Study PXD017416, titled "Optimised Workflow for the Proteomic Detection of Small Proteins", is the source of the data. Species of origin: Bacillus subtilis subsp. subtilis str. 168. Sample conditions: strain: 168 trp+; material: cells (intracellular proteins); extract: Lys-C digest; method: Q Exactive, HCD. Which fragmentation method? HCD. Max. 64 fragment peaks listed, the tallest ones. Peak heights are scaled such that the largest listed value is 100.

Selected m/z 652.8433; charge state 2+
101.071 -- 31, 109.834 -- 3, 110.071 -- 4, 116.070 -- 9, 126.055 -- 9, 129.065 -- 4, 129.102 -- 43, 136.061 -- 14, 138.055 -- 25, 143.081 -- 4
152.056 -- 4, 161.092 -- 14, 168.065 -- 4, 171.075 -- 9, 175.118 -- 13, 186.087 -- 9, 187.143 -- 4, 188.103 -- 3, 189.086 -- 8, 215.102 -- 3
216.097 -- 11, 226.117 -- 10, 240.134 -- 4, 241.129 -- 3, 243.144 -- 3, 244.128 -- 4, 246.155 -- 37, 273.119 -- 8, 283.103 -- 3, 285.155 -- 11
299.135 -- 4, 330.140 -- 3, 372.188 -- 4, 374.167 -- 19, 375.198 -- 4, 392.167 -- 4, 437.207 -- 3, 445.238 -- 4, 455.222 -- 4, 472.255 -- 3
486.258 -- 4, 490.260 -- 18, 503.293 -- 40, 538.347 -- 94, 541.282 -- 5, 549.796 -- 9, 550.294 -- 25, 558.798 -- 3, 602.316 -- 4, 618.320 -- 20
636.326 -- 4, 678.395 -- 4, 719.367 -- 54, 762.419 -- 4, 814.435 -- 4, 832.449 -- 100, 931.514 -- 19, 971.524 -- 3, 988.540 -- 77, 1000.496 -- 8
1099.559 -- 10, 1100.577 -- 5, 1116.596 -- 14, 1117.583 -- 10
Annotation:
101.071,imm Q
161.092,a2
171.075,b2-18
175.118,y1
186.087,QG internal
188.103,SQ-28 internal
189.086,b2
216.097,SQ internal
244.128,DK internal
246.155,y2
273.119,SQG internal
285.155,QGV internal
299.135,b3-18
372.188,SQGV internal
374.167,b4
375.198,y3
455.222,b5-18
503.293,y4
549.796,y10-18^2
550.294,y10-17^2
558.798,y10^2
602.316,y11^2
618.320,y5
719.367,y6
814.435,y7-18
832.449,y7
931.514,y8
988.540,y9
1116.596,y10
Putative peptide: TSQGVLTDKEAR
Match confidence: 0.99
Mods: none
Share of listed intensity explained: 62%
Backbone bonds with an ion: 11 of 11
Species: Bacillus subtilis